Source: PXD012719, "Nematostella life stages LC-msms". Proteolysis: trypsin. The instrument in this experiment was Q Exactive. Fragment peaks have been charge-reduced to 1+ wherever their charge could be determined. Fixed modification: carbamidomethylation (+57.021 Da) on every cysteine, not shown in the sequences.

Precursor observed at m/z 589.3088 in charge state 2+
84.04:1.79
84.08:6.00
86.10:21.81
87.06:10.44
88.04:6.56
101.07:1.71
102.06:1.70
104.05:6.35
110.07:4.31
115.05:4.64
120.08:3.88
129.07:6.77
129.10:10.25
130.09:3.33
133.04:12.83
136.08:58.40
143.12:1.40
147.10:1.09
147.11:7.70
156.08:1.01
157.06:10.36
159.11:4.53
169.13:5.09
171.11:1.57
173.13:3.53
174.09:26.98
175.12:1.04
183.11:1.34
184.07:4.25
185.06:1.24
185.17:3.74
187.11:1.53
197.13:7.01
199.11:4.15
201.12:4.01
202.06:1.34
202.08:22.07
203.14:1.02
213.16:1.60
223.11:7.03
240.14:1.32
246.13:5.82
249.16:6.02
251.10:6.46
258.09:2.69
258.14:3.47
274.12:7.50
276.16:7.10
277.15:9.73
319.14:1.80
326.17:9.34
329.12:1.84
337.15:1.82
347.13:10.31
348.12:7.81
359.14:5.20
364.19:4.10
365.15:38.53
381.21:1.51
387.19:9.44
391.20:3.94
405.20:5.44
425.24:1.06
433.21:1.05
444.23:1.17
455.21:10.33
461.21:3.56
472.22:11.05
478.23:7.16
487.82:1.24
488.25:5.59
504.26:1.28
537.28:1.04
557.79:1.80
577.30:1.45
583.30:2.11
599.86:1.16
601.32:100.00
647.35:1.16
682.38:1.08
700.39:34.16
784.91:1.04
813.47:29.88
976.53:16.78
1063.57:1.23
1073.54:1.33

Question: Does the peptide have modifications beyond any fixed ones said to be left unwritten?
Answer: No, none.

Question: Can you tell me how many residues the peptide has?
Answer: Residue count: 10.

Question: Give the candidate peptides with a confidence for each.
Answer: {"NSYLVPVEEK": "high"}

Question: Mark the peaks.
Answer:
ion	m/z
E-H2O immonium	84.04
K-NH3 immonium	84.08
L/I immonium	86.10
a1	87.06
E immonium	102.06
y1-H2O	129.10
y1-NH3	130.09
Y immonium	136.08
y1	147.11
internal-VP-CO	169.13
a2	174.09
b2-H2O	184.07
b2-NH3	185.06
internal-LV-CO	185.17
internal-VP	197.13
b2	202.08
internal-LV	213.16
internal-SY-CO	223.11
internal-YL-CO	249.16
internal-SY	251.10
y2-H2O	258.14
y2	276.16
internal-YL	277.15
internal-PVE	326.17
a3	337.15
b3-H2O	347.13
b3-NH3	348.12
internal-SYL	364.19
b3	365.15
y3-H2O	387.19
y3	405.20
internal-VPVE	425.24
internal-PVEE	455.21
b4-NH3	461.21
b4	478.23
y4	504.26
b5	577.30
y5-H2O	583.30
y5	601.32
y6-H2O	682.38
y6	700.39
y7	813.47
y8	976.53
y9	1063.57

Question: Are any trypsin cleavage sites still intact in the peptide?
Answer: No missed cleavages.